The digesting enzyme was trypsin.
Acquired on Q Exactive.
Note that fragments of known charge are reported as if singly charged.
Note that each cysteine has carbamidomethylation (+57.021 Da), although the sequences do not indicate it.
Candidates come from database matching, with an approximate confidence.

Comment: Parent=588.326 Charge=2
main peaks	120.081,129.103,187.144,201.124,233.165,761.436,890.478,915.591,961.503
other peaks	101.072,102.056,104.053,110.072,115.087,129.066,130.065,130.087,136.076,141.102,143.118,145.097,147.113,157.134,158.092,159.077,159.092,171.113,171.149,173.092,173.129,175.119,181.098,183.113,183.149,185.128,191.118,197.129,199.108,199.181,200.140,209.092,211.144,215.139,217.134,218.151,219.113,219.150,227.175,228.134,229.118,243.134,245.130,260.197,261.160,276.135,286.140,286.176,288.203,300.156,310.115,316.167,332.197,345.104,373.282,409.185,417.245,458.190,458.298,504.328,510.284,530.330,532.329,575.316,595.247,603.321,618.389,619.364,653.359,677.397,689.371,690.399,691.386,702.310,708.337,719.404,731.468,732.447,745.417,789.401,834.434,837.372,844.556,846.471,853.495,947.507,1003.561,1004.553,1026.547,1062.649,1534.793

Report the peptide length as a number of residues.
Number of residues: 11.

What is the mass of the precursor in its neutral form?
Neutral mass = 2 × (m/z − 1.00728) = 1174.637 Da.

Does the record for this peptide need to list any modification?
The answer is no.

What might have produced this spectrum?
TAIEAASMILR
Probability: 99%

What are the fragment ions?
175.12 is y1; 288.20 is y2; 532.33 is y4; 619.36 is y5; 690.40 is y6; 761.44 is y7; 890.48 is y8; 1003.56 is y9; 173.09 is b2; 286.18 is b3; 158.09 is y1-NH3; 145.10 is a2; 102.06 is Imm-E; 104.05 is Imm-M

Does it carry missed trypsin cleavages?
No missed sites.

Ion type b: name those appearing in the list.
b2 and b3.

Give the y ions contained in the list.
y1, y2, y4, y5, y6, y7, y8 and y9.

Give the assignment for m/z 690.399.
Ion: y6. m/z: 690.399. Corresponds to the last 6 residues (ASMILR), charge 1+.